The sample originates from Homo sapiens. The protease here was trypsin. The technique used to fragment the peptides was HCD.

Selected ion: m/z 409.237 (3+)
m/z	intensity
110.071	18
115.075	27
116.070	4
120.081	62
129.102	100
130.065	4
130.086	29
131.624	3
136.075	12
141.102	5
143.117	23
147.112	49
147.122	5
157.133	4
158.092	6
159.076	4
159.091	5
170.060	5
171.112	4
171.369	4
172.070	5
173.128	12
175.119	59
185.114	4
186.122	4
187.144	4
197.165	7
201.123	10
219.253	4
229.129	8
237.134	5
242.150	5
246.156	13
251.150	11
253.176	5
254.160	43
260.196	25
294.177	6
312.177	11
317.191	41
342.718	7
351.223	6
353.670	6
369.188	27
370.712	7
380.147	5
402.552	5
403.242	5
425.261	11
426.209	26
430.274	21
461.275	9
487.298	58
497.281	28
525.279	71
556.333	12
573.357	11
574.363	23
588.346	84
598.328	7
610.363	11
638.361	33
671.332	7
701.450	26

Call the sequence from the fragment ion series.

A neutral mass of 1224.689 Da follows from the precursor at m/z 409.237 with charge 3+.

y-ion ladder, read starting at the C-terminus, from H2O plus a proton (19.018):
y1 175.119: +156.101 = R
y2 246.156: +71.037 = A
y3 317.191: +71.035 = A
y4 430.274: +113.083 = L/I
y5 487.298: +57.024 = G
y6 588.346: +101.048 = T
Step from the final y ion to the whole peptide (MH+): 637.35 = an unresolved gap

In the b series, reading runs from the N-terminus and begins at a proton (1.007):
b2 254.160: +253.153 = tentatively P + R, order unknown
b3 369.188: +115.028 = maybe D
b4 426.209: +57.021 = G
b5 525.279: +99.070 = V
b6 638.361: +113.082 = L/I

Putting the steps together: [gap 253.153][gap 115.028]GVLTGLAAR. This is not a full sequence. Each L may be isoleucine.

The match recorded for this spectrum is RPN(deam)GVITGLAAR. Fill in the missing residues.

253.153 = RP (calculated 253.154)
115.028 = N(deam) (calculated 115.027)
The peptide's calculated mass is 1224.694 Da.

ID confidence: 99%
Fragment matches: y1 = 175.119; y2 = 246.156; y3 = 317.191; y4 = 430.274; y5 = 487.298; y6 = 588.346; b2 = 254.160; b3 = 369.188; b4 = 426.209; b5 = 525.279; b6 = 638.361; y1-NH3 = 158.092; y2-NH3 = 229.129; b2-NH3 = 237.134; a5 = 497.281; a6 = 610.363; internal GL-CO = 143.117; internal TG = 159.076; internal GL = 171.112; internal GLA = 242.150